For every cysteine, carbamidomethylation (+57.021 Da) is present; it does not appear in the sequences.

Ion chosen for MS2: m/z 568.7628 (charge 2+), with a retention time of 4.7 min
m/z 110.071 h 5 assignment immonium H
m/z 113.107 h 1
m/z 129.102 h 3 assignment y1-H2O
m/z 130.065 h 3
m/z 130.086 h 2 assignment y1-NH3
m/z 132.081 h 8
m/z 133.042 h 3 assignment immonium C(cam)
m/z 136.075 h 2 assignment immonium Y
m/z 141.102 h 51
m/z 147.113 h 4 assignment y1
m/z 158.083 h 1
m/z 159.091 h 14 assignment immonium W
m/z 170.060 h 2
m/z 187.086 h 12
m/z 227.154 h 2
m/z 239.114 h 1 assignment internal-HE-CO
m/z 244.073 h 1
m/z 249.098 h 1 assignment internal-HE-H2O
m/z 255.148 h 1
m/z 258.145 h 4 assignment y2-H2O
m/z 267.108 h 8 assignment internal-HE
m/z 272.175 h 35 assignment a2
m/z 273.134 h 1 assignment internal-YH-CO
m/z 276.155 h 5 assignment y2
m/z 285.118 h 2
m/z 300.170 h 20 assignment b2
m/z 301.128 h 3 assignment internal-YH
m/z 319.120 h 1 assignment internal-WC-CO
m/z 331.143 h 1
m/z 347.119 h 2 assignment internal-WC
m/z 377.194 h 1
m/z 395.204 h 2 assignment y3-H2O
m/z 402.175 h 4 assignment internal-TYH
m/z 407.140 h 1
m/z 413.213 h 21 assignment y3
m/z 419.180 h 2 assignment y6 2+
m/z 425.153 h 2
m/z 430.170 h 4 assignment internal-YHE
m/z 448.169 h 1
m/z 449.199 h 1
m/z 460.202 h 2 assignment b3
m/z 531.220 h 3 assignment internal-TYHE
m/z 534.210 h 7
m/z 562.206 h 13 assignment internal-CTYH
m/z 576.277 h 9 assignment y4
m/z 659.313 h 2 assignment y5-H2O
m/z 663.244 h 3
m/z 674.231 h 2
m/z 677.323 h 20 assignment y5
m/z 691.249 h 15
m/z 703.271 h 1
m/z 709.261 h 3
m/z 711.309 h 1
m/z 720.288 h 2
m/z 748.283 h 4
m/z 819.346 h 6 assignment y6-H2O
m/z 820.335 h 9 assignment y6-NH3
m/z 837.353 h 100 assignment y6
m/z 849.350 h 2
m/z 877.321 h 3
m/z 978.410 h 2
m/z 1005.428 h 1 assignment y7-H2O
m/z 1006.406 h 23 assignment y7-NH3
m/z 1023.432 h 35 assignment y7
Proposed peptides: {"LWCTYHEK": "99%"}
Modifications: only the fixed ones
Mass error: -0.9 ppm
Share of listed intensity explained: 73%
Cleavages seen: 7 of 7
Residues whose order the peaks leave open: none

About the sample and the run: Enzymatic digestion was performed using trypsin. The data come from Orbitrap Fusion Lumos.